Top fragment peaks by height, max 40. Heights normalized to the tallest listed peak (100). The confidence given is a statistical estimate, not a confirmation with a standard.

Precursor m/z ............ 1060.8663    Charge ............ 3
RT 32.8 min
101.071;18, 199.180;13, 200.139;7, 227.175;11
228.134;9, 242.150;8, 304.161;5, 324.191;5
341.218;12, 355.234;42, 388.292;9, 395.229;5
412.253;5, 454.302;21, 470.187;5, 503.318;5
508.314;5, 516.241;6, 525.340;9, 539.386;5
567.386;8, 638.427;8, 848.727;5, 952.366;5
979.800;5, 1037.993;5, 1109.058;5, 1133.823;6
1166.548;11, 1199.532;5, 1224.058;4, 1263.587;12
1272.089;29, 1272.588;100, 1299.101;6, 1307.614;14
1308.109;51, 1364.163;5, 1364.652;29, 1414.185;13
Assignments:
- y(3) +KLK, 388.292
- y(4) +D, 503.318
- y(22)(2+), 1272.089
- y(23)(2+) +A, 1307.614
- b(2) +LL, 227.175
- b(3) +Q, 355.234
- b(4) +V, 454.302
- b(5) +L, 567.386
- b(6) +A, 638.427
- a(2), 199.180
- internal-LQV, 341.218
- internal-QVLA, 412.253
- internal-PDEQ, 470.187
- immonium Q, 101.071
Potential peptides:
1. LLQVLAPDEQGFYDEGMGETNEKIDKLK, probability 0.90
Calculated monoisotopic mass: 3179.5696 Da | Explained intensity: 38% | Backbone bonds with an ion: 7 of 27 | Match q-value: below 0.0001 | Measured neutral mass: 3179.577 Da | Residues whose order the peaks leave open: P7-I24, K26-K28

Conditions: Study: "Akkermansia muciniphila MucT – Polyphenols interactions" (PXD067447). organism=Akkermansia muciniphila ATCC BAA-835. Experimental condition: strain: MucT (ATCC BAA-835); material: cells; medium: basal medium; treatment: vehicle control; time: 21 h. Enzyme: trypsin. The measurements used Orbitrap Exploris 480 as the mass spectrometer and HCD for fragmentation.